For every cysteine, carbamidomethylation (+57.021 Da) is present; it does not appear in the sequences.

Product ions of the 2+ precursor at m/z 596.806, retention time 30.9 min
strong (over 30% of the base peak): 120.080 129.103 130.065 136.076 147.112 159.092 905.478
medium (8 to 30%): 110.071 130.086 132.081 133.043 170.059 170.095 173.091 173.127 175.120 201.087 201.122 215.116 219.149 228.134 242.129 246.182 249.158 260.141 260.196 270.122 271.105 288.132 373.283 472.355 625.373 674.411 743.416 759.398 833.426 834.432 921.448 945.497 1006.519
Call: WTACSDVLIK [secure, 99%]
PTMs: only the fixed ones
Calculated monoisotopic mass: 1191.5958 Da
Cleavages seen: 8 of 9
Order taken from the database: S5-D6
Assigned peaks:
* 147.112 = y1 +K
* 260.196 = y2 +I
* 373.283 = y3 +L
* 472.355 = y4 +V
* 674.411 = y6 +SD
* 834.432 = y7 +C
* 905.478 = y8 +A
* 1006.519 = y9 +T
* 288.132 = b2 +WT
* 129.103 = y1-H2O
* 130.086 = y1-NH3
* 270.122 = b2-H2O
* 260.141 = a2
* 133.043 = Imm-C(cam)
* 159.092 = Imm-W

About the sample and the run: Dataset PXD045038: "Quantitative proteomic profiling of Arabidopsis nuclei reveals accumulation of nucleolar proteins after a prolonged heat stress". The sample was sourced from Arabidopsis thaliana. Conditions of this sample: strain: Col-0; material: seedling nuclei; time: 15-day-old seedlings; medium: MS medium with 1% sucrose; extract: nuclear protein extract. The proteins underwent trypsin digestion. The experiment used Q Exactive Plus as its mass spectrometer.